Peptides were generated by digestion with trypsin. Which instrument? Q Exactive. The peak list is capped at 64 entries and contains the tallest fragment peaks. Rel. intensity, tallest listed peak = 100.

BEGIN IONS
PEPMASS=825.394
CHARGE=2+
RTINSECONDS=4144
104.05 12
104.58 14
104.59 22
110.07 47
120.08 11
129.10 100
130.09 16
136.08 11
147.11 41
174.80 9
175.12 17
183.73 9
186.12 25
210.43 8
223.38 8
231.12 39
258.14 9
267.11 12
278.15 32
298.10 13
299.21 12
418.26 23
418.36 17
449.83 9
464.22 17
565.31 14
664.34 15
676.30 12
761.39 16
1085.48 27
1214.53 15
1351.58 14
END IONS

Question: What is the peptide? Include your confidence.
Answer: LGKHEYEESIGEMK
Estimated confidence: confident
Other contenders: -

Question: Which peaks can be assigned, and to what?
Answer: 147.11 y1 | 278.15 y2 | 464.22 y4 | 664.34 y6 | 1085.48 y9 | 1214.53 y10 | 1351.58 y11 | 676.30 y11++ | 299.21 b3 | 565.31 b5 | 129.10 y1-H2O | 130.09 y1-NH3 | 418.26 b4-H2O | 186.12 internal-GK | 258.14 internal-SIG | 267.11 internal-HE | 104.05 immonium M | 110.07 immonium H | 136.08 immonium Y

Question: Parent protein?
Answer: Bacterioferritin (bfr, A0ABR4RG81), residues 40 to 53.

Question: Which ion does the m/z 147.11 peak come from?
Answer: m/z 147.11 represents y1, namely the last residue (K), charge 1+.

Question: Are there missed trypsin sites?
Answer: Missed cleavages: 1; C-terminal to K3.

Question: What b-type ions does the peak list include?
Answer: b3 and b5.